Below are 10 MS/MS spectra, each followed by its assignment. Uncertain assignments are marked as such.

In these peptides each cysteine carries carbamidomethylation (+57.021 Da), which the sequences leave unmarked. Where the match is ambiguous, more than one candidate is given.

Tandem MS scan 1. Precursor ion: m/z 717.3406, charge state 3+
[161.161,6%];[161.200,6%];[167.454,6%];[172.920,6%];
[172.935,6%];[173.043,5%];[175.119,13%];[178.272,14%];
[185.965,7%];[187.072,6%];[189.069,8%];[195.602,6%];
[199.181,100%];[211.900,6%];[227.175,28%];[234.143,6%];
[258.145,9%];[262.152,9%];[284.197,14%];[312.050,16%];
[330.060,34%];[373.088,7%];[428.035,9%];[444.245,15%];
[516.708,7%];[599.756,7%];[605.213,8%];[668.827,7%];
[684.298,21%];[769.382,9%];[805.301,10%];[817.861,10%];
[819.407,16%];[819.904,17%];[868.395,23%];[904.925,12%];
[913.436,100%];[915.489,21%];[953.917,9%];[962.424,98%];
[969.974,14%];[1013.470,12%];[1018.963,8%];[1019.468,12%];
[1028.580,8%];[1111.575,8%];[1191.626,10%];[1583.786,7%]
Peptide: LIGMTSEEYLTQNKS[Phospho]VEK, probability 95%
Calculated mass: 2149.0014 Da
Stretches of unproven order: S6-L10, T11-K18
Marked peaks: {"y8": 1013.470, "y13^2+": 817.861, "y14^2+": 868.395, "y16^2+": 962.424, "y17^2+": 1018.963, "b2": 227.175, "b3": 284.197, "y2-18": 258.145, "y4-98": 444.245, "y8-98": 915.489, "y9-98": 1028.580, "y10-98": 1191.626, "y14-98^2+": 819.407, "y16-98^2+": 913.436, "y16-17^2+": 953.917, "y17-98^2+": 969.974, "a2": 199.181, "GM internal": 189.069, "y14-98^2+ iso1": 819.904, "y17^2+ iso1": 1019.468}

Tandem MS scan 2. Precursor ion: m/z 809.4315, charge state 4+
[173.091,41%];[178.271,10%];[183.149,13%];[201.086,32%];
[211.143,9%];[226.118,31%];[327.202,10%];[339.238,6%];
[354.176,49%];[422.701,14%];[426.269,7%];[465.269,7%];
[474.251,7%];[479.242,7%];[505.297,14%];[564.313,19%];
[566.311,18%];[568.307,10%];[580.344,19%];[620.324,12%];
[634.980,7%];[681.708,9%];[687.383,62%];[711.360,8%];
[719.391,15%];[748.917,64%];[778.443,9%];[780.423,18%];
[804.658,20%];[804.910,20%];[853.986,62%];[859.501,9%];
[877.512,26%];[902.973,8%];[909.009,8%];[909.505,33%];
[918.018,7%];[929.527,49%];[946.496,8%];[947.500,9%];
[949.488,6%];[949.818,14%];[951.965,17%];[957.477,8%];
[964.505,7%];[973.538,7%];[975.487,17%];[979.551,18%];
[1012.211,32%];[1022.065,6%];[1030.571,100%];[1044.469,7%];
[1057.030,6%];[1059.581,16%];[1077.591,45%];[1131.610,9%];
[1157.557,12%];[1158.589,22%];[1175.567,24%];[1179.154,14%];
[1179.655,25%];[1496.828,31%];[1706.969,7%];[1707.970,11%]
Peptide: no confident match

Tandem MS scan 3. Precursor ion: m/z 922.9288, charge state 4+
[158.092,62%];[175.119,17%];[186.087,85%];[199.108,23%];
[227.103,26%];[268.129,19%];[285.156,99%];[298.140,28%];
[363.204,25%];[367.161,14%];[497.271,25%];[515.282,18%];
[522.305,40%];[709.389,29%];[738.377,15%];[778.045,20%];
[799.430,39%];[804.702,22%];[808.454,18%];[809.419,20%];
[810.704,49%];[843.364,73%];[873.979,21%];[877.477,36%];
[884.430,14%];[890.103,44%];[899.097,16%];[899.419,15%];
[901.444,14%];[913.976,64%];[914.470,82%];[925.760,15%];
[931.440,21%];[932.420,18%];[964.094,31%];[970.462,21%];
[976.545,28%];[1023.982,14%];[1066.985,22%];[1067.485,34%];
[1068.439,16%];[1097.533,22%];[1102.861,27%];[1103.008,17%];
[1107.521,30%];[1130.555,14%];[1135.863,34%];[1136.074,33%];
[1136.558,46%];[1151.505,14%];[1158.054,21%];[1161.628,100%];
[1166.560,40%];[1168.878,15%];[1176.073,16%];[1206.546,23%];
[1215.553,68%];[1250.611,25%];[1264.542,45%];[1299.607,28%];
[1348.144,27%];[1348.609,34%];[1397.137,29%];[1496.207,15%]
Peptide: NAVSTKPTPPPAPEAS[Phospho]AESGLSSKVHS[Phospho]YTDLAYR, probability 35%; or NAVSTKPTPPPAPEASAES[Phospho]GLSSKVHS[Phospho]YTDLAYR, probability 25%; or NAVSTKPTPPPAPEASAESGLS[Phospho]SKVHS[Phospho]YTDLAYR, probability 20%; or NAVSTKPTPPPAPEASAESGLSS[Phospho]KVHS[Phospho]YTDLAYR, probability 20%
Too few site-determining ions to place the modification firmly.
Marked peaks, assuming the first: {"y1": 175.119, "y4": 522.305, "y6": 738.377, "y7": 901.444, "y8": 1068.439, "y20^2+": 1151.505, "y22^2+": 1264.542, "y22^3+": 843.364, "y26^3+": 964.094, "b2": 186.087, "b3": 285.156, "b8": 799.430, "b10^2+": 497.271, "b12": 1161.628, "y8-98": 970.462, "y9-98": 1107.521, "y19-98^2+": 1066.985, "y22-98^2+": 1215.553, "y24-98^2+": 1299.607, "b3-17": 268.129, "a2": 158.092, "PT internal": 199.108, "PE internal": 227.103, "APE internal": 298.140, "PPPA internal": 363.204, "y19-98^2+ iso1": 1067.485}

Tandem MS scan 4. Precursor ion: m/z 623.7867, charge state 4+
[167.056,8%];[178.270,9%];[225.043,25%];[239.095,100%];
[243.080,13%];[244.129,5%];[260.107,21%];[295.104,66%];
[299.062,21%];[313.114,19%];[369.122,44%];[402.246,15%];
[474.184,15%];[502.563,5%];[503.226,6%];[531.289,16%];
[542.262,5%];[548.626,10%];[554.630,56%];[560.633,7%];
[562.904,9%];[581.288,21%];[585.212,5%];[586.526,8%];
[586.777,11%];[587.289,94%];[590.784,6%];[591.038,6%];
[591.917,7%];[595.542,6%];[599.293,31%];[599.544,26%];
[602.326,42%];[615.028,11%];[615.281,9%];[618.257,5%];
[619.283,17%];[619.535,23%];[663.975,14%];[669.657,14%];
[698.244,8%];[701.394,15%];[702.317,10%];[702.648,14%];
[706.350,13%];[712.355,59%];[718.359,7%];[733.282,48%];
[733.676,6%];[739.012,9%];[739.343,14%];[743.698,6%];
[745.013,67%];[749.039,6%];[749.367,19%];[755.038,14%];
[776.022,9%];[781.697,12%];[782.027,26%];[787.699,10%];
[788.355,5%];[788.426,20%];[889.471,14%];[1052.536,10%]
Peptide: MQKDDDIRDRS[Phospho]YTSVAELNR, probability 90%
Calculated mass: 2491.1163 Da
Stretches of unproven order: I7-S11, L18-R20
Marked peaks: {"y3": 402.246, "y4": 531.289, "y5": 602.326, "y6": 701.394, "y7": 788.426, "y8": 889.471, "y9": 1052.536, "y14^3+": 587.289, "y16^3+": 663.975, "y17^3+": 702.317, "y18^3+": 745.013, "y19^3+": 787.699, "b2": 260.107, "b4": 503.226, "b5": 618.257, "b6": 733.282, "b2-17": 243.080, "precursor-98^4+": 599.293, "precursor-18^4+": 619.283, "precursor-17^4+": 619.535, "KDDD internal": 474.184, "precursor-98^4+ iso1": 599.544, "y17^3+ iso1": 702.648}

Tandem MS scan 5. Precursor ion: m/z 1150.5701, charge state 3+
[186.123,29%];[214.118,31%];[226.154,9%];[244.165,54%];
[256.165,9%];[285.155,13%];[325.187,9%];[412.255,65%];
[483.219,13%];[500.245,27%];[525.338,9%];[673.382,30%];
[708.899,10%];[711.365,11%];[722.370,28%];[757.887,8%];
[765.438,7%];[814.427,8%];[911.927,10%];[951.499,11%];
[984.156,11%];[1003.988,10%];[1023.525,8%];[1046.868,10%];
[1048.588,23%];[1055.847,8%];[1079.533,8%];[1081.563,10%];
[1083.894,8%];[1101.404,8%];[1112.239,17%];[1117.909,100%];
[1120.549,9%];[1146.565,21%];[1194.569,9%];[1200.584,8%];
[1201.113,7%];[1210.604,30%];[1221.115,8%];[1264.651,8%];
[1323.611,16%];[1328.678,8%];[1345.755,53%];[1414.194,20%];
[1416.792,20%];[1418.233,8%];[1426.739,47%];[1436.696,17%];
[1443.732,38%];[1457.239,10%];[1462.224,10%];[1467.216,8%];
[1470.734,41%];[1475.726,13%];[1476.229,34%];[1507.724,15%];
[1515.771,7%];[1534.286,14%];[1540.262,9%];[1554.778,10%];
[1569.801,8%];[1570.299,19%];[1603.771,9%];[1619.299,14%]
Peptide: NVASGAPVQKEEPEQEEIAPSLPSRNS[Phospho]IPAPK, probability 60%; or NVASGAPVQKEEPEQEEIAPSLPS[Phospho]RNSIPAPK, probability 40%
Too few site-determining ions to place the modification firmly.
Marked peaks, assuming the first: {"y2": 244.165, "y4": 412.255, "y5": 525.338, "y10": 1146.565, "y13": 1443.732, "y13^2+": 722.370, "y14^2+": 757.887, "y15^2+": 814.427, "y20^2+": 1120.549, "y26^2+": 1475.726, "y29^3+": 1055.847, "y30^3+": 1079.533, "b2": 214.118, "b3": 285.155, "b6": 500.245, "b11": 1081.563, "b12": 1210.604, "b14": 1436.696, "b17^2+": 911.927, "b19^2+": 1003.988, "b30^2+": 1603.771, "y2-18": 226.154, "y10-98": 1048.588, "y12-18": 1328.678, "y13-98": 1345.755, "y13-98^2+": 673.382, "y14-98": 1416.792, "y14-98^2+": 708.899, "y15-98^2+": 765.438, "y23-98^2+": 1264.651, "y26-17^2+": 1467.216, "y29-98^2+": 1534.286, "y30-98^2+": 1569.801, "b6-17": 483.219, "b27-98^2+": 1414.194, "b28-98^2+": 1470.734, "b30-98^2+": 1554.778, "a2": 186.123, "precursor-98^3+": 1117.909, "PVQ internal": 325.187, "PVQKEE internal": 711.365, "y26^2+ iso1": 1476.229, "y30-98^2+ iso1": 1570.299}

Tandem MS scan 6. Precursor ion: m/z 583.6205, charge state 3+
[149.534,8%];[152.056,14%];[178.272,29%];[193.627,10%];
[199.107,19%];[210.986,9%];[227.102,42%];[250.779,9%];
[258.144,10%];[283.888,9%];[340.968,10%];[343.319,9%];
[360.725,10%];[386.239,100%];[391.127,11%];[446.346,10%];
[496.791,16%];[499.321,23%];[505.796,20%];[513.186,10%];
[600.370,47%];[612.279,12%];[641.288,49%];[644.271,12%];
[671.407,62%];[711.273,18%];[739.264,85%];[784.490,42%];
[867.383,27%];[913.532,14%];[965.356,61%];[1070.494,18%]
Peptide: not identified

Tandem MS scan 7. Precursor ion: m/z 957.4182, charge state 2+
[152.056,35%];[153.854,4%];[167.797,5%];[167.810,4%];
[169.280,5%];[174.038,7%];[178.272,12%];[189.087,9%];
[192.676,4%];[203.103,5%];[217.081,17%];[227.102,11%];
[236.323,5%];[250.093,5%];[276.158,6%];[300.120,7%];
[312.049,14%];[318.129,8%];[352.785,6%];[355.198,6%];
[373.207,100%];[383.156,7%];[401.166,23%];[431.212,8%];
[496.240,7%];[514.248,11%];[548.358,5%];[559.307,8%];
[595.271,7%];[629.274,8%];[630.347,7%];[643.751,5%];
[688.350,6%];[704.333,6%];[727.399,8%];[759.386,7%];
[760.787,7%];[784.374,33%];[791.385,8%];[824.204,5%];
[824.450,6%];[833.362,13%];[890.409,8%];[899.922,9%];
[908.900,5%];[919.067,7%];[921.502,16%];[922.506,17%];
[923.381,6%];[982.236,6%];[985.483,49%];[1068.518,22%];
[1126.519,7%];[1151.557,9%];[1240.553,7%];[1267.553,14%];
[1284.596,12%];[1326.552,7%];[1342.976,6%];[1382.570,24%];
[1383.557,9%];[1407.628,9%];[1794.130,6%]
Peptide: SETTLDTT[Phospho]PEAESVPEK, probability 95%
Calculated mass: 1912.8191 Da
Stretches of unproven order: S1-E2, T4-L5, T7-T8, P9-E10, S13-V14, E16-K17
Marked peaks: {"y2": 276.158, "y3": 373.207, "y5": 559.307, "y6": 688.350, "y7": 759.386, "y9": 985.483, "y11": 1267.553, "y12": 1382.570, "b2": 217.081, "b3": 318.129, "y3-18": 355.198, "y10-98": 1068.518, "y12-98": 1284.596, "b3-18": 300.120, "b4-18": 401.166, "b5-18": 514.248, "b6-18": 629.274, "a2": 189.087, "TT internal": 203.103, "PE internal": 227.102, "TTLD internal": 431.212, "y12 iso1": 1383.557}

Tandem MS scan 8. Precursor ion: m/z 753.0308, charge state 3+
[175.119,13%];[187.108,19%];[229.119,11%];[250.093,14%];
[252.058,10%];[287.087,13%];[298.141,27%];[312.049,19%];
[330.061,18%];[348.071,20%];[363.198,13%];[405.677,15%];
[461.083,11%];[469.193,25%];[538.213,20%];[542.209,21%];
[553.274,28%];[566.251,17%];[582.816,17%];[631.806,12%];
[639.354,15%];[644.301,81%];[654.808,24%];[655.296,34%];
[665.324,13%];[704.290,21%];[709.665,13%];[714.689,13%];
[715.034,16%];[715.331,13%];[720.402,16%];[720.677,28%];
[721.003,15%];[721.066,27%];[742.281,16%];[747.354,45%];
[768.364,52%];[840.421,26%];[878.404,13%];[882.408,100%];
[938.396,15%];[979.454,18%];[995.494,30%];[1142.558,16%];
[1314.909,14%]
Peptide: no reliable match

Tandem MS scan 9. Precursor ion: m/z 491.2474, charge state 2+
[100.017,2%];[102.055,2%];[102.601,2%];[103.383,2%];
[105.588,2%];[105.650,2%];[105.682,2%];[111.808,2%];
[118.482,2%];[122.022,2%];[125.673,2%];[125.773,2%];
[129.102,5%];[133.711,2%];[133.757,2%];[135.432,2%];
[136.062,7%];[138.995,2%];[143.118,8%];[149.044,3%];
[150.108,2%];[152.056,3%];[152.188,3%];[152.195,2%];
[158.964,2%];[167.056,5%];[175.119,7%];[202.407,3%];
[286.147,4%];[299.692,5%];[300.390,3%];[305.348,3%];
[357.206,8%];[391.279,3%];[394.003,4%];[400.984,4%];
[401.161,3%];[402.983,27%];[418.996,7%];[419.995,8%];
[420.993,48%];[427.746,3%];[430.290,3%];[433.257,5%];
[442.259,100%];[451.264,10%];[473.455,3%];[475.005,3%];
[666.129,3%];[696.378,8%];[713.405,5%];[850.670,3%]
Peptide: GIDS[Phospho]VVRR, probability 99%
Calculated mass: 980.4804 Da
Stretches of unproven order: G1-D3, S4-V5, V6-R7
Marked peaks: {"y1": 175.119, "y3": 430.290, "y5": 696.378, "b3": 286.147, "y5-98^2+": 299.692, "y6-98": 713.405, "y6-98^2+": 357.206, "a2": 143.118, "precursor-98^2+": 442.259}

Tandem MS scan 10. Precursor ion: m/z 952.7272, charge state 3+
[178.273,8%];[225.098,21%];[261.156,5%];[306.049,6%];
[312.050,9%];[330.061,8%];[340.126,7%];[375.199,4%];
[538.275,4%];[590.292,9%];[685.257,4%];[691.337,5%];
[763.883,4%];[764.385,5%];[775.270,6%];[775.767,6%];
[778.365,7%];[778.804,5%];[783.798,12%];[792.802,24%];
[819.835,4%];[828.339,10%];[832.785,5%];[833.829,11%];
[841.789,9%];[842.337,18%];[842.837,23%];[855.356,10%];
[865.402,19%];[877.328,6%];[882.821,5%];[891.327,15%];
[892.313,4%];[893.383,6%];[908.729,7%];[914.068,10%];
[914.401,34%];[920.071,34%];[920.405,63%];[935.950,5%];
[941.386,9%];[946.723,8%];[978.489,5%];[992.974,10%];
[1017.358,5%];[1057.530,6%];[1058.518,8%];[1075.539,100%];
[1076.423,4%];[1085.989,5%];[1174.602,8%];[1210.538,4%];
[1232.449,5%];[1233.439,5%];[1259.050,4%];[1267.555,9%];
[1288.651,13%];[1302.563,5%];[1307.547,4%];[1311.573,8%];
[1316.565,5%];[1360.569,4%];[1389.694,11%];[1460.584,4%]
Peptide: HSDS[Phospho]YSDNETNHTNVPISSTGGTNNK, probability 55%; or HSDSYS[Phospho]DNETNHTNVPISSTGGTNNK, probability 40%
Too few site-determining ions to place the modification firmly.
Marked peaks, assuming the first: {"y2": 261.156, "y3": 375.199, "y6": 590.292, "y7": 691.337, "y8": 778.365, "y9": 865.402, "y10": 978.489, "y11": 1075.539, "y11^2+": 538.275, "y12": 1174.602, "y13": 1288.651, "y14": 1389.694, "y15^2+": 763.883, "y18^2+": 935.950, "y19^2+": 992.974, "b2": 225.098, "b3": 340.126, "b14^2+": 841.789, "b15^2+": 891.327, "y11-18": 1057.530, "y11-17": 1058.518, "y24-98^2+": 1267.555, "y24-18^2+": 1307.547, "b9-98": 1017.358, "b11-98": 1232.449, "b12-98^2+": 685.257, "b13-18^2+": 775.767, "b14-98^2+": 792.802, "b14-18^2+": 832.785, "b15-98^2+": 842.337, "b15-17^2+": 882.821, "precursor-98^3+": 920.071, "precursor-18^3+": 946.723, "y15^2+ iso1": 764.385, "b15-98^2+ iso1": 842.837, "precursor-98^3+ iso1": 920.405, "b11-98 iso1": 1233.439}

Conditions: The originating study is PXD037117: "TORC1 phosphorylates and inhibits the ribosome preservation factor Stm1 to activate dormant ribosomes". Organisms in this study: Saccharomyces cerevisiae and Homo sapiens. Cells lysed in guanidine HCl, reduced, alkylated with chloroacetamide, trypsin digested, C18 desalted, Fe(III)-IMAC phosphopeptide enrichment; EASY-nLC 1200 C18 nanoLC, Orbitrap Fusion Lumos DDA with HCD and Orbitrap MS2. Acquisition instrument: Orbitrap Fusion Lumos.